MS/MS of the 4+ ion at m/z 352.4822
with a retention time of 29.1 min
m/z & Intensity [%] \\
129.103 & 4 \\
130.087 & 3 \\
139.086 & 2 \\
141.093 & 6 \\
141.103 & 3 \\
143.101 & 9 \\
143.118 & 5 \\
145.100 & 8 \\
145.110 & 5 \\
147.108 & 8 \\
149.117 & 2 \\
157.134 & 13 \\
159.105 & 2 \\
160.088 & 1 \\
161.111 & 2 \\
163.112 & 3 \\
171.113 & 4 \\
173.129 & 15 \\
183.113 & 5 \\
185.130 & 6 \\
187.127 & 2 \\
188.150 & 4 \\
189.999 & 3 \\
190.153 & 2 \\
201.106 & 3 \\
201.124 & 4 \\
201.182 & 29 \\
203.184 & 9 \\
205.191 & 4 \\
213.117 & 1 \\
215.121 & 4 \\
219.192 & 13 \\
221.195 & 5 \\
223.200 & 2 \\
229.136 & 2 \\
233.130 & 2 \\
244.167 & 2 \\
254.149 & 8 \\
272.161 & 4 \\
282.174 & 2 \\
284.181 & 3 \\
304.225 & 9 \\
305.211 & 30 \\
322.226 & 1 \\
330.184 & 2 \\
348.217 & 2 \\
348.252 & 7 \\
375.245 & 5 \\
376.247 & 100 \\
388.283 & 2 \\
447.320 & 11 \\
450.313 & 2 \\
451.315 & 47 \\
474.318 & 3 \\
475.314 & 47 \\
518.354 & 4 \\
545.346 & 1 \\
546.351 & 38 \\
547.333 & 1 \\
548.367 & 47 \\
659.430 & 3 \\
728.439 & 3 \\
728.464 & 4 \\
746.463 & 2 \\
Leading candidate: (+304.21)-AVAISLPK(+304.21) - very high, 99%
Chemical formula: C51[13C]14H115N15[15N]2O16; Explained intensity: 63%; Cleavages seen: 7 of 7; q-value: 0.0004; Organism: Mus musculus; Observed mass: 1405.900 Da
Assignments: 143.118 int VA-CO, 171.113 int VA, 173.129 int IS-CO, 183.113 int IS-H2O, 201.124 int IS, 305.211 cleaved tag, 348.252 a1+, 376.247 b1+, 447.320 a2+, 451.315 y1+, 475.314 b2+, 518.354 a3+, 546.351 b3+, 548.367 y2+, 659.430 b4+, 746.463 b5+

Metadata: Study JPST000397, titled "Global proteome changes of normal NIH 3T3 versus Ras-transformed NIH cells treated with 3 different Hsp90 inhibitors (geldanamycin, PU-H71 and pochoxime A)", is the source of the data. Taxonomy: Mus musculus. Digest: trypsin. Analysis was carried out on TripleTOF 5600.